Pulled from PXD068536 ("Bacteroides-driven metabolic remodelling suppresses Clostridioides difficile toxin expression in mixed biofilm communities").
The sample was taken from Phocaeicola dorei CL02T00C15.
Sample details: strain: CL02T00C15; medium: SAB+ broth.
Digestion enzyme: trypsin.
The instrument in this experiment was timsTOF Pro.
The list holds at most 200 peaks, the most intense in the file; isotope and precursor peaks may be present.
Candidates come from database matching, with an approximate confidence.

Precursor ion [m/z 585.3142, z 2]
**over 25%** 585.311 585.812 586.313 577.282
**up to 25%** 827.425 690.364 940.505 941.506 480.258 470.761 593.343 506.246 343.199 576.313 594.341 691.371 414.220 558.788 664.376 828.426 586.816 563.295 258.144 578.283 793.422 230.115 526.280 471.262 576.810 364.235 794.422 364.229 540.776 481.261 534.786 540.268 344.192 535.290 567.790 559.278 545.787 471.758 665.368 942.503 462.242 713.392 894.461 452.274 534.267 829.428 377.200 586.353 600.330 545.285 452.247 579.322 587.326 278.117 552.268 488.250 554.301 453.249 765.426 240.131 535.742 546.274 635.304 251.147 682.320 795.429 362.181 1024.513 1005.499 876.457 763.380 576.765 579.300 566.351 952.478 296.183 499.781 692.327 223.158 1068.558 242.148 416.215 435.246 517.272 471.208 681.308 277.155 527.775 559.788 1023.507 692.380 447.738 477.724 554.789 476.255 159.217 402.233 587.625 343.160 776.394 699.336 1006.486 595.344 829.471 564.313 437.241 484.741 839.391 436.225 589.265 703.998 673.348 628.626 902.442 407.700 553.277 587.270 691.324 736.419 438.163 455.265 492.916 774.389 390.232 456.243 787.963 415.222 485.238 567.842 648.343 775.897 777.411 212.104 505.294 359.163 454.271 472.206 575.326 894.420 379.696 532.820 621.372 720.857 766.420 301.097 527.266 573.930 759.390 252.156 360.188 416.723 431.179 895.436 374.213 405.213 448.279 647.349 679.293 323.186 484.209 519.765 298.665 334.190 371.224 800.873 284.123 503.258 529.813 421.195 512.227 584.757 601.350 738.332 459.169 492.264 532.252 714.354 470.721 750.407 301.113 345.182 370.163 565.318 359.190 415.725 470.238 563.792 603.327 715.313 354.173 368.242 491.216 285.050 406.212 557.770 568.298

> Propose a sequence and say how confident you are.
TQLHIAETEK
Confidence in the match: 99%
Not ruled out: n/a

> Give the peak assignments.
b2-H2O 212.104 | b2 230.115 | int. QL 242.148 | y2-H2O 258.144 | b3 343.199 | y3-H2O 359.190 | int. LHI 364.235 | y3 377.200 | y7-H2O²⁺ 405.213 | y7²⁺ 414.220 | int. AETE 431.179 | b8²⁺ 447.738 | b4-H2O 462.242 | y8²⁺ 470.761 | y8²⁺ 13C 471.262 | b4 480.258 | b4 13C 481.261 | b9-H2O²⁺ 503.258 | y4 506.246 | y9-NH3²⁺ 526.280 | y9²⁺ 534.786 | y9²⁺ 13C 535.290 | y5-H2O 559.278 | b5-H2O 575.326 | parent-H2O²⁺ 576.313 | parent-H2O²⁺ 13C 576.810 | y5 577.282 | y5 13C 578.283 | parent²⁺ 585.311 | parent²⁺ 13C 585.812 | parent²⁺ 13C2 586.313 | parent²⁺ 13C3 586.816 | b5 593.343 | b5 13C 594.341 | b5 13C2 595.344 | b6-NH3 647.349 | b6 664.376 | y6-NH3 673.348 | y6 690.364 | y6 13C 691.371 | y6 13C2 692.380 | a7 765.426 | b7-NH3 776.394 | b7 793.422 | b7 13C 794.422 | b7 13C2 795.429 | y7 827.425 | y7 13C 828.426 | y7 13C2 829.428 | b8-H2O 876.457 | b8 894.461 | y8 940.505 | y8 13C 941.506 | y8 13C2 942.503 | b9-H2O 1005.499 | b9-NH3 1006.486 | b9 1023.507 | b9 13C 1024.513 | y9 1068.558

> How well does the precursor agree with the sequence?
theoretical_mz=585.3117; error=+4.3 ppm.

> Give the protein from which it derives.
2,3-bisphosphoglycerate-independent phosphoglycerate mutase (gpmI, A0A5C6L5T3), residues 320 to 329.

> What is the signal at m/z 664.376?
It is b6 at m/z 664.376: the first 6 residues (TQLHIA), charge 1+.

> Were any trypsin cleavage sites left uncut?
No, none.